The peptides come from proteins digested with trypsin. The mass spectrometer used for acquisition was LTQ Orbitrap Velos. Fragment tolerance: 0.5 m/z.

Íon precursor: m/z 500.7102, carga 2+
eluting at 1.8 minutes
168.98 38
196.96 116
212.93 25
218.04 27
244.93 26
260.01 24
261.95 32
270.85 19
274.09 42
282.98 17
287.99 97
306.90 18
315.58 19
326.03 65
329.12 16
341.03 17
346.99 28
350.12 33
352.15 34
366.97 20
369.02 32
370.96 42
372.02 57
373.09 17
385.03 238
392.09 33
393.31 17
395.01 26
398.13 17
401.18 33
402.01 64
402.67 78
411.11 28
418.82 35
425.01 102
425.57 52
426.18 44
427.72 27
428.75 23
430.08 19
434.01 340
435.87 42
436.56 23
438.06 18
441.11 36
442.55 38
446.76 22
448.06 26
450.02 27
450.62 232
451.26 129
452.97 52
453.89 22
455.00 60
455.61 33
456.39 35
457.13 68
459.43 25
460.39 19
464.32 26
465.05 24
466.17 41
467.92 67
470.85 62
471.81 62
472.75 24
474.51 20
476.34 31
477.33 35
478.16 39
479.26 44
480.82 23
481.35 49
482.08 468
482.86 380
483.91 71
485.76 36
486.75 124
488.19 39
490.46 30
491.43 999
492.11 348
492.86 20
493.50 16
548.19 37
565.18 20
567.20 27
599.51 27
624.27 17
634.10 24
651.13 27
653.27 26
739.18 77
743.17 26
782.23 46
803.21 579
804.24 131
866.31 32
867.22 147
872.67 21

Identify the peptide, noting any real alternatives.
HLVCNGDQD (0.95)

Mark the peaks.
y2 (261.95); b3 (350.12); a4 or b8-H2O(2+) (425.01); y4 (434.01); precursor-H2O(2+) (491.43); y5 (548.19); b5 (567.20); y6 (651.13); b7 (739.18); b8 (867.22)

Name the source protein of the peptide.
Complement component C8 alpha chain (C8A, P07357), residues 112 to 120.

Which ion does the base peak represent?
Assignment for m/z 491.43: precursor-H2O(2+), i.e. the whole peptide after loss of water.

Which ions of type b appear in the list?
b3, b5, b7 and b8.

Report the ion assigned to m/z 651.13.
m/z 651.13, ion y6, the last 6 residues (CNGDQD), charge 1+.